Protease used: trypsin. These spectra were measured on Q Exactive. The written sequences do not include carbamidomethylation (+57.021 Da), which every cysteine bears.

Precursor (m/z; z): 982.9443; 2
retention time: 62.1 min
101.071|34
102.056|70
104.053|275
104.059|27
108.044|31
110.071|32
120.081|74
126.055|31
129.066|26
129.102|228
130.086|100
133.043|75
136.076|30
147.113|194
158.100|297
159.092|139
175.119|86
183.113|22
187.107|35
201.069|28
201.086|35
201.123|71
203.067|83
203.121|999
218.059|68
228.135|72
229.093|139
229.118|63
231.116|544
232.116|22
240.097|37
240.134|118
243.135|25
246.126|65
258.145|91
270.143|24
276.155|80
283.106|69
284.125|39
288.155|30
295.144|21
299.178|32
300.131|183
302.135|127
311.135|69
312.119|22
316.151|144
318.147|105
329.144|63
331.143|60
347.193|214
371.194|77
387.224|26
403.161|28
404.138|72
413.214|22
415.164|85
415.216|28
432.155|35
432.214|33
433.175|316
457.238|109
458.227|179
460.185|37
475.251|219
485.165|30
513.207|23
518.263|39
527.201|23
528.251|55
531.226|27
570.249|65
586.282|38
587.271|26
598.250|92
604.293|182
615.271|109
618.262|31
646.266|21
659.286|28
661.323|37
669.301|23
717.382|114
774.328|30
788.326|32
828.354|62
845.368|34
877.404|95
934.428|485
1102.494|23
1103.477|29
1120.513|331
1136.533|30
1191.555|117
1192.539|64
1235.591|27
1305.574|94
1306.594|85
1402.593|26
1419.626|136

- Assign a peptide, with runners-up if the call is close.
  - MVSDINNAWGCLEQAEK, probability 0.99

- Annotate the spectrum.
  101.071 imm. Q; 102.056 imm. E; 104.053 imm. M; 129.102 y1-H2O; 130.086 y1-NH3; 133.043 imm. C(cam); 147.113 y1; 159.092 imm. W; 187.107 internal VS; 201.086 internal AE; 201.123 internal DI-CO; 203.067 internal SD; 203.121 a2; 218.059 internal GC; 228.135 internal IN; 229.093 internal NN; 229.118 internal DI; 231.116 b2; 243.135 internal LE; 258.145 y2-H2O; 276.155 y2; 284.125 internal VSD-H2O; 300.131 internal NNA; 302.135 internal VSD; 311.135 internal EQA-H2O; 316.151 internal SDI; 318.147 b3; 329.144 internal EQA; 331.143 internal GCL; 347.193 y3; 371.194 internal LEQ; 403.161 internal CLE; 404.138 internal WGC; 413.214 internal INNA; 415.164 b4-H2O; 415.216 internal VSDI; 433.175 b4; 457.238 y4-H2O; 458.227 y4-NH3; 460.185 internal GCLE; 475.251 y4; 528.251 b5-H2O; 531.226 internal CLEQ; 586.282 y5-H2O; 587.271 y5-NH3; 604.293 y5; 717.382 y6; 828.354 b8-NH3; 877.404 y7; 934.428 y8; 1102.494 y9-H2O; 1103.477 y9-NH3; 1120.513 y9; 1191.555 y10; 1305.574 y11; 1402.593 y12-NH3; 1419.626 y12